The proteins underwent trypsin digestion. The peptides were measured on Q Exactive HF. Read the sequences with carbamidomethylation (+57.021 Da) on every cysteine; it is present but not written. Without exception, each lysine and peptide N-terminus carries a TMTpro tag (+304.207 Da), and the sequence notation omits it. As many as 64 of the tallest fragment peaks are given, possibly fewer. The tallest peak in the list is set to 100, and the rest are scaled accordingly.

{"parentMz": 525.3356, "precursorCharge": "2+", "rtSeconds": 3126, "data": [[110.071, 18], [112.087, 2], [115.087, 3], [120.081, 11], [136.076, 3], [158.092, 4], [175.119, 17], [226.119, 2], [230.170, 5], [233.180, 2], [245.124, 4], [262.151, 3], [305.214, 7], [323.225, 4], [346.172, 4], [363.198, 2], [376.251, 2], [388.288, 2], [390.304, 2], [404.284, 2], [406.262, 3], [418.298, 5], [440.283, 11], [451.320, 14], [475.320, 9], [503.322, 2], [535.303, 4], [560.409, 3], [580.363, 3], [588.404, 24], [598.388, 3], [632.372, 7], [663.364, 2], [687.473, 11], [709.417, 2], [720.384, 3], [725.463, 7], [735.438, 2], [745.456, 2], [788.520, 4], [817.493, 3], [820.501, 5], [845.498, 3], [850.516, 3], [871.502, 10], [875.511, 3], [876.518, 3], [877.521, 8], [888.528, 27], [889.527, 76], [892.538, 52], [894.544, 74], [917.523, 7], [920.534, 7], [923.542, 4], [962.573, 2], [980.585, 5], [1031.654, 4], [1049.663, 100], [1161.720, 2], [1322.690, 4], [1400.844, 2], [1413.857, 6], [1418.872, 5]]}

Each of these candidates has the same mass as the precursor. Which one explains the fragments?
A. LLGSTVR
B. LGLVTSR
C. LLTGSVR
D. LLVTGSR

B = LGLVTSR.

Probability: 99%
What each peak is: {"1049.66": "p", "588.40": "b3", "175.12": "y1", "687.47": "b4", "475.32": "b2", "632.37": "y6", "305.21": "tag ion", "418.30": "b1", "158.09": "y1-17", "346.17": "y3-17", "245.12": "y2-17", "788.52": "b5", "560.41": "a3", "262.15": "y2", "363.20": "y3", "112.09": "imm R-17", "390.30": "a1"}